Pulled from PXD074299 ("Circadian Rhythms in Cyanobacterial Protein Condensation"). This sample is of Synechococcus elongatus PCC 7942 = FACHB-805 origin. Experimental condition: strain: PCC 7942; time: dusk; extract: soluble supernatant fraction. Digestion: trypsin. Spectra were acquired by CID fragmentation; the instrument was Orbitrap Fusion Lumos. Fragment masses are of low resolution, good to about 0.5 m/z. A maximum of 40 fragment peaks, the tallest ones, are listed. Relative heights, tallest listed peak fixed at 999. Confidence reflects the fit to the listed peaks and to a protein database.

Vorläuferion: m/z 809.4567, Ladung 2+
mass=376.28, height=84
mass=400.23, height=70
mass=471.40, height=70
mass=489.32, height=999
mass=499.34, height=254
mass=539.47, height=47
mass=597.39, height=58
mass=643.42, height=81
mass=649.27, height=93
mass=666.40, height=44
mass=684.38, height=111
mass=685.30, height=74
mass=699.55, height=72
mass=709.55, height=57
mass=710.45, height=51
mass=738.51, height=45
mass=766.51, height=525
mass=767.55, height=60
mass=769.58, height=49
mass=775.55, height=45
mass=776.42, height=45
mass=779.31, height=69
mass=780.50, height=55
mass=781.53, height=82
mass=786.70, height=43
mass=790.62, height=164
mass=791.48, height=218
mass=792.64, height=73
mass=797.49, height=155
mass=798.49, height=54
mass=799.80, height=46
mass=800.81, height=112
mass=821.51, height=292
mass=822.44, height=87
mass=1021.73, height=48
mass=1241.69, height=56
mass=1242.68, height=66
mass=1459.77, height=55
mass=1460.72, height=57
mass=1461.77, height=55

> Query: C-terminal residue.
The residue is lysine (K).

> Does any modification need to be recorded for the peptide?
Yes. Modification list: a TMT 6/10/11-plex tag on the N-terminus and a TMT 6/10/11-plex tag on K10.

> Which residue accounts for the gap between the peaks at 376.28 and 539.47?
Observed 163.19, residue mass 163.06, matched to tyrosine (Y).

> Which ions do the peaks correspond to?
376.28 y1 +K[TMT6plex] | 539.47 y2 +Y | 821.51 y5 +PNA | 1021.73 y7 +SL | 1241.69 y9 +GY | 597.39 b3 +[TMT6plex]-FGY | 684.38 b4 +S | 797.49 b5 +L | 1242.68 b9 | 666.40 b4-H2O | 769.58 a5 | 800.81 precursor-H2O++ | 798.49 b5 isotope | 822.44 y5 isotope

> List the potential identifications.
[TMT6plex]-FGYSLPNAYK[TMT6plex] (confidence 99%)

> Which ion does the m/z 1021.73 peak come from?
You are looking at y7 at m/z 1021.73, which corresponds to the last 7 residues (SLPNAYK), charge 1+.